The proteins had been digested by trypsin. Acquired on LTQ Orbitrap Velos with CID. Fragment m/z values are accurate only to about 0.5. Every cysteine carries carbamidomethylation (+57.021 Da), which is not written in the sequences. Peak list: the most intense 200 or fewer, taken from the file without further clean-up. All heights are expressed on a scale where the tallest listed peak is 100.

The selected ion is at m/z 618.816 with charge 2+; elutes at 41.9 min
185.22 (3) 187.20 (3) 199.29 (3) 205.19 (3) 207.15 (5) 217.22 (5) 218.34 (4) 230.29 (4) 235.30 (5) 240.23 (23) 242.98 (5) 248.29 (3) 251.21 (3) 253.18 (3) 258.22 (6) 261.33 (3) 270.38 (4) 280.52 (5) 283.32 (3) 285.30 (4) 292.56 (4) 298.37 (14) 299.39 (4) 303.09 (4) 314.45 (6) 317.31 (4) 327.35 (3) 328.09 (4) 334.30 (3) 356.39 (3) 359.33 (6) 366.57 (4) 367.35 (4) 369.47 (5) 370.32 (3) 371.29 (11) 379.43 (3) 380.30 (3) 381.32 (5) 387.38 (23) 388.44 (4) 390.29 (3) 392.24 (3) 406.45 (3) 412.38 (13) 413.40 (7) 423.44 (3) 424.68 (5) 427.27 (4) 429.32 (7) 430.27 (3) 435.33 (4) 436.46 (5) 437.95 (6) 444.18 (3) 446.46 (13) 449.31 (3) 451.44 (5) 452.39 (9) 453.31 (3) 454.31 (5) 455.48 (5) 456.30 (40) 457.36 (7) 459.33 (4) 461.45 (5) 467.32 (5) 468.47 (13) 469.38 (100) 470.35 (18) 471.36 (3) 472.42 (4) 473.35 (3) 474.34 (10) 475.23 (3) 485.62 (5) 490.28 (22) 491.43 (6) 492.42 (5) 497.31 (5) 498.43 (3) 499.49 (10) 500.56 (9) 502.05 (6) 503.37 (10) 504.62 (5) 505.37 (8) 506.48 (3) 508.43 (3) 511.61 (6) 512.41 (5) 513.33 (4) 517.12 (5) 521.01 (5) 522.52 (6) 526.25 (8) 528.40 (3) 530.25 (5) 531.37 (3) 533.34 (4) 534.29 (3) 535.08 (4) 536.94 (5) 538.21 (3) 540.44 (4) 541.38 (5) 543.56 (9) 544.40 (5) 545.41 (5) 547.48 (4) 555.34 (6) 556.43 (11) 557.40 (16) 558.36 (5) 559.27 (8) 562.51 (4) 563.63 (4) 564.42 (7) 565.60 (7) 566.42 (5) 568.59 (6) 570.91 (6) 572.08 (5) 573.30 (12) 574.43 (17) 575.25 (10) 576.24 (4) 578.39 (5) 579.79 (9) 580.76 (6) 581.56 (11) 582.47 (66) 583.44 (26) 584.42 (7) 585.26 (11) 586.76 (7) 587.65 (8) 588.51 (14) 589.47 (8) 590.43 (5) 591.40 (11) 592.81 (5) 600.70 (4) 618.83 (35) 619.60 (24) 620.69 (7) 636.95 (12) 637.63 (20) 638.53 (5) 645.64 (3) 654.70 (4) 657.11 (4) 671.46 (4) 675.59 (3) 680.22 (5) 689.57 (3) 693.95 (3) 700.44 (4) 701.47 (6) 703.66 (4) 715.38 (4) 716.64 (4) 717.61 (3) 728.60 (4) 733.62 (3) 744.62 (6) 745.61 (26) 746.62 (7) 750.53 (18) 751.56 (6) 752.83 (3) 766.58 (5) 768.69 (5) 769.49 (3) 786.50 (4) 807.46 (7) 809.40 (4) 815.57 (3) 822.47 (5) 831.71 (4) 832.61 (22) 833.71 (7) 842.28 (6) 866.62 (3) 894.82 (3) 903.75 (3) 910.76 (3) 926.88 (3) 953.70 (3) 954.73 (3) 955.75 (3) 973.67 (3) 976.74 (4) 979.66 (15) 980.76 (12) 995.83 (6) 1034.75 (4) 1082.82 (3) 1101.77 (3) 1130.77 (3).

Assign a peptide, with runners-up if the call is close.
1. EQFSYLGNLR[Label:13C(6)15N(4)]	99%

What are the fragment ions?
185.22 (y1), 240.23 (b2-H2O), 258.22 (b2), 298.37 (y2), 387.38 (b3-H2O), 388.44 (b3-H2O isotope), 412.38 (y3), 452.39 (y4-NH3), 453.31 (y4-NH3 isotope), 469.38 (y4), 470.35 (y4 isotope), 474.34 (b4-H2O), 582.47 (y5), 583.44 (y5 isotope), 745.61 (y6), 746.62 (y6 isotope), 750.53 (b6-H2O), 751.56 (b6-H2O isotope), 807.46 (b7-H2O), 832.61 (y7), 833.71 (y7 isotope), 979.66 (y8)

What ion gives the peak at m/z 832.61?
The peak at m/z 832.61 is y7: the last 7 residues (SYLGNLR), charge 1+.